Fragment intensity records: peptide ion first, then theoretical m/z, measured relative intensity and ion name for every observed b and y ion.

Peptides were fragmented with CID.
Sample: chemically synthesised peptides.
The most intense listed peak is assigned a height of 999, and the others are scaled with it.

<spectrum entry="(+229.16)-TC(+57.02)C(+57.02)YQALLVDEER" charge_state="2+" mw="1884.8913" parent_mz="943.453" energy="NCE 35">
<mz>304.162 331.218 433.204 491.249 548.231 647.299 651.279 760.384 778.348 814.343 873.468 944.505 1013.438 1072.563 1126.522 1235.627 1239.606 1338.675 1395.657 1453.702 1555.688 1582.744 1711.787</mz>
<rel_int>280 200 709 100 210 210 240 360 30 230 250 20 649 190 759 230 569 440 150 999 300 330 340</rel_int>
<assignment>"y2" "b1" "y3" "b2" "y4" "y5" "b3" "y6" "y12(2+)" "b4" "y7" "y8" "b6" "y9" "b7" "y10" "b8" "b9" "y11" "b10" "y12" "b11" "b12"</assignment>
</spectrum>

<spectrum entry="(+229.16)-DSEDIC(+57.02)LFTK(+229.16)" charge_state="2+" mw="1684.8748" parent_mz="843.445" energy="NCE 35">
<mz>345.197 376.276 432.229 477.323 505.799 561.272 624.392 627.834 671.350 676.299 737.476 789.383 897.507 949.413 1010.591 1062.497 1125.618 1209.566 1254.660 1310.614 1341.692</mz>
<rel_int>170 260 60 180 20 140 240 10 20 999 160 380 280 190 649 200 150 160 40 80 230</rel_int>
<assignment>"b1" "y1" "b2" "y2" "y6(2+)" "b3" "y3" "y8(2+)" "y9(2+)" "b4" "y4" "b5" "y5" "b6" "y6" "b7" "y7" "b8" "y8" "b9" "y9"</assignment>
</spectrum>

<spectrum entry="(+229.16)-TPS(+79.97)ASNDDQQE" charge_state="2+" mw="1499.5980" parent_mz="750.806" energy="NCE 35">
<mz>276.119 331.218 404.178 519.205 595.269 634.231 666.306 835.306 867.381 906.344 982.408 1073.342 1097.435 1170.395 1225.494 1353.552</mz>
<rel_int>411 940 147 235 118 352 500 587 382 88 470 88 470 734 999 29</rel_int>
<assignment>"y2" "b1" "y3" "y4" "b3" "y5" "b4" "y7" "b6" "y8" "b7" "y9" "b8" "y10" "b9" "b10"</assignment>
</spectrum>

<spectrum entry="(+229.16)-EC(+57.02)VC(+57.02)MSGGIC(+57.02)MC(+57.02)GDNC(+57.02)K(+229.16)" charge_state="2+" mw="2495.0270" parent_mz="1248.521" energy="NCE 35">
<mz>359.213 376.276 519.243 536.306 618.312 650.349 750.817 765.376 778.343 822.398 909.383 982.428 996.415 1053.437 1069.418 1110.458 1113.469 1223.542 1273.500 1383.573 1386.584 1443.605 1500.626 1514.613 1587.659 1674.644 1718.699 1731.665 1846.692 1878.730 1960.735 1977.798</mz>
<rel_int>40 70 140 130 150 999 70 80 260 200 340 250 320 160 10 310 270 539 509 210 80 200 360 180 380 140 150 90 999 230 80 40</rel_int>
<assignment>"b1" "y1" "b2" "y2" "b3" "y3" "y11(2+)" "y4" "b4" "y5" "b5" "y6" "b6" "b7" "y16(2+)" "b8" "y7" "b9" "y8" "b10" "y9" "y10" "y11" "b11" "y12" "b12" "y13" "b13" "b14" "y14" "b15" "y15"</assignment>
</spectrum>

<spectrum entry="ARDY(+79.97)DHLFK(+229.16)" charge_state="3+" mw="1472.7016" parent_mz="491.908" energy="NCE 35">
<mz>228.146 318.718 343.172 376.276 387.247 419.648 444.761 476.190 523.344 549.724 566.276 623.789 636.428 701.229 701.840 773.487 838.288</mz>
<rel_int>10 20 30 569 80 949 50 629 999 60 60 70 240 90 50 20 220</rel_int>
<assignment>"b2" "y3(2+)" "b3" "y1" "y4(2+)" "b6(2+)" "y5(2+)" "b7(2+)" "y2" "b8(2+)" "y6(2+)" "y7(2+)" "y3" "b5" "y8(2+)" "y4" "b6"</assignment>
</spectrum>